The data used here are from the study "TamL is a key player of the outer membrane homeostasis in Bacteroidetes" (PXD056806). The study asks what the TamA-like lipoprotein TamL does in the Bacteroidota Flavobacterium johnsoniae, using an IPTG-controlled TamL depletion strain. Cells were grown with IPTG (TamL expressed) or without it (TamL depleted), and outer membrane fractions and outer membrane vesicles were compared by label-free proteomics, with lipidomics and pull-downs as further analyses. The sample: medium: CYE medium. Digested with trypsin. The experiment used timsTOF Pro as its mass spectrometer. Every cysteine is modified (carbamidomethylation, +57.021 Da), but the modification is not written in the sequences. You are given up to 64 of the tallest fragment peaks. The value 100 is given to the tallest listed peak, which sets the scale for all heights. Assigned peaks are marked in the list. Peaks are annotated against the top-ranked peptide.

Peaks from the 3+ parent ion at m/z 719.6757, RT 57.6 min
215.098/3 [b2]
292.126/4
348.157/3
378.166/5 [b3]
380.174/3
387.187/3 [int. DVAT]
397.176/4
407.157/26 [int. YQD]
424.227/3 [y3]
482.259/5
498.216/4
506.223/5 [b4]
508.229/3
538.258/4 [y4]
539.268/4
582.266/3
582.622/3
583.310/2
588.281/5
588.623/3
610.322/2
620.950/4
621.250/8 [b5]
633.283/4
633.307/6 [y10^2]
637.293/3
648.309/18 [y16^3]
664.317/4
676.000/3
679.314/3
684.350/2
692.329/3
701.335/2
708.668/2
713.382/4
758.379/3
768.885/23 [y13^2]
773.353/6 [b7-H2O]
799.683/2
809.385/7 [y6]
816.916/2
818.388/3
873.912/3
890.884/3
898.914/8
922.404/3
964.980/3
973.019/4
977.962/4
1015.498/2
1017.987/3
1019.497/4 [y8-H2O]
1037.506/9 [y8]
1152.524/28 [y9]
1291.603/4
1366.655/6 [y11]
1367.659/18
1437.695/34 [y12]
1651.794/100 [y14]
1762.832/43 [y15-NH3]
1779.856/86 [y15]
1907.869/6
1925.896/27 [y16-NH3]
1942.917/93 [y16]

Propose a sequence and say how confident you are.
DVYQDVATIDVERDNYNK (firm)